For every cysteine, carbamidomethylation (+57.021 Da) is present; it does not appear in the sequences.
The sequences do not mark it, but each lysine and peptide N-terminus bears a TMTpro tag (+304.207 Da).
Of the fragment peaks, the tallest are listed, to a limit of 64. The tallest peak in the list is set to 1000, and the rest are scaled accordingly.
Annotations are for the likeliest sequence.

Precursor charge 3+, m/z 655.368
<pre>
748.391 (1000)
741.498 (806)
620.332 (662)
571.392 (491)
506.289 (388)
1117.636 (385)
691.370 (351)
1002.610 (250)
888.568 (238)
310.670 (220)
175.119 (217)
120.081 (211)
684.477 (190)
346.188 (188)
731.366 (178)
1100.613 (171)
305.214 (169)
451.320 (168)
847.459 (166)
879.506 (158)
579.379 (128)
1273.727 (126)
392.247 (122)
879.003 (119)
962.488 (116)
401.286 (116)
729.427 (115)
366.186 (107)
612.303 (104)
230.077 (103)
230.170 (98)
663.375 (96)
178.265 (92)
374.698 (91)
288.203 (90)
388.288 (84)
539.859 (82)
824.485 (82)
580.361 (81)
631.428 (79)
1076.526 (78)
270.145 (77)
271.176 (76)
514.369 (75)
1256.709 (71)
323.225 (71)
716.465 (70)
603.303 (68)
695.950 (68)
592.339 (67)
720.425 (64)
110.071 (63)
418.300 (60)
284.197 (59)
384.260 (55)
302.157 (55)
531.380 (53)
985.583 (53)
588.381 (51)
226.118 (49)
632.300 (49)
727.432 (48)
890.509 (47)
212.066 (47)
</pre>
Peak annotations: y1 at 175.119, y2 at 288.203, y3 at 401.286, y4 at 514.369, y5 at 571.392, y6 at 684.477, y7 at 741.498, y8 at 888.568, y9 at 1002.610, y10 at 1117.636, y12 at 1273.727, b1 at 392.247, b2 at 506.289, b3 at 620.332, b4 at 691.370, b5 at 748.391, b6 at 847.459, b7 at 962.488, b8 at 1076.526, y2-NH3 at 271.176, y3-NH3 at 384.260, y9-NH3 at 985.583, y10-NH3 at 1100.613, y12-NH3 at 1256.709, b3-NH3 at 603.303, b5-NH3 at 731.366, a3 at 592.339, a4 at 663.375, int(DN) at 230.077, int(LGL) at 284.197, immonium F at 120.081, whole tag at 305.214
Proposed sequence: SNNAGVDNFGLGLLLR, very strong, 99%
Calculated mass: 1963.0812 Da | Matched intensity: 72% | Cleavages seen: 15 of 15 | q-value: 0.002 | From protein: Succinyl-CoA:3-ketoacid coenzyme A transferase 1, mitochondrial (Oxct1, Q9D0K2) | Protein positions: 89-104 | Measured neutral mass: 1963.082 Da | Peptide ends: one end was not made by the enzyme

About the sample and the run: The sample material stems from Mus musculus. Sample details: material: heart. The protein sample was treated with trypsin for digestion. Fragmentation: HCD; instrument: Orbitrap Fusion Lumos.